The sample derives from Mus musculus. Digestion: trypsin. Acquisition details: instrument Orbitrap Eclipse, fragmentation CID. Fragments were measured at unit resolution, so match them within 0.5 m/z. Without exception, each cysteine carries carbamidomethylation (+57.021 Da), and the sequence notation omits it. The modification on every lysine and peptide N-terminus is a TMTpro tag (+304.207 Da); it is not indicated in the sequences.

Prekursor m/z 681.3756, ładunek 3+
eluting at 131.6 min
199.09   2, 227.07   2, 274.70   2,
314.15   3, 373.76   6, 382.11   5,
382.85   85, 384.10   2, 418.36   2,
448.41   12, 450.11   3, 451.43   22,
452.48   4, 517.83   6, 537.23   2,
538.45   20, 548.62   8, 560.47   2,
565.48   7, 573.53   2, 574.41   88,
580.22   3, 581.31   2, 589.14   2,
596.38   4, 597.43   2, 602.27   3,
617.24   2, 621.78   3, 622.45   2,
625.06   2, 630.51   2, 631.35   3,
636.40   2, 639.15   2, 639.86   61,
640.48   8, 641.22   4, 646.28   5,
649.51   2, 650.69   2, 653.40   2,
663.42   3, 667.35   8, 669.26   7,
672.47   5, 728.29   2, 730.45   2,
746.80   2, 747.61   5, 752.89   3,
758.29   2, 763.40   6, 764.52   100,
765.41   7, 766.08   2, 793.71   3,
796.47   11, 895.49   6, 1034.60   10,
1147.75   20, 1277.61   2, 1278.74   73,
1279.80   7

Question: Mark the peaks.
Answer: 451.43 y1, 538.45 y2, 764.52 y4, 382.85 y4++, 895.49 y5, 448.41 y5++, 418.36 b1, 1034.60 b6, 517.83 b6++, 1147.75 b7, 574.41 b7++, 1278.74 b8, 639.86 b8++, 752.89 b10++, 796.47 b11++, 565.48 b7-H2O++, 663.42 a3, 667.35 y3 or y9-H2O++, 452.48 y1 isotope, 765.41 y4 isotope, 1279.80 b8 isotope

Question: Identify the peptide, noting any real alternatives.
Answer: LSWLDDLMPESK
Confidence in the match: near certain, 99%

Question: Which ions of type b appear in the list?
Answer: b1, b6, b7, b8, b10 and b11.

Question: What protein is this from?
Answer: Sodium-driven chloride bicarbonate exchanger (Slc4a10, Q5DTL9), residues 1032 to 1043; it is shared, with other genes numbering 2.

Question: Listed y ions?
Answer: y1, y2, y4 and y5.

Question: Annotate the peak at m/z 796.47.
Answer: m/z 796.47 is due to b11++, that is, the first 11 residues (LSWLDDLMPES), charge 2+.